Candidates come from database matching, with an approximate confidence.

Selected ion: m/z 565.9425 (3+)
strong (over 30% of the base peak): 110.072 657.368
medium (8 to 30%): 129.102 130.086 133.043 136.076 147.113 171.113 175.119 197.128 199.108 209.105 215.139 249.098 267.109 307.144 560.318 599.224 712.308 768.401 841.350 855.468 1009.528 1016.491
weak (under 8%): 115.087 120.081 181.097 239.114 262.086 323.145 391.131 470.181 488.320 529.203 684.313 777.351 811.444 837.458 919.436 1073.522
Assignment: AHNM(+15.99)ELEPTPGNTLR
Conf.: 0.99
Not ruled out: -
Chemical formula: C70H114N22O25S; Calculated mass: 1694.8046 Da; Precursor mass error: +0.6 ppm; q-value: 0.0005
Ion assignments:
110.072  immonium H
171.113  int PT-CO
175.119  y1
181.097  int PT-H2O
197.128  int TL-H2O
199.108  int PT
209.105  b2
215.139  int TL
262.086  int NM(+15.99)
323.145  b3
391.131  int NM(+15.99)E
470.181  b4
560.318  y5
599.224  b5
657.368  y6
684.313  a6
712.308  b6
777.351  b7-CH4SO
837.458  y8-H2O
841.350  b7
855.468  y8

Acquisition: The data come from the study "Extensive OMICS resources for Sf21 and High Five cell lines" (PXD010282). The study's record names Spodoptera frugiperda and Trichoplusia ni. Cleaved with trypsin. The peak lists were processed by MaxQuant, which moves fragments of known charge to their 1+ m/z.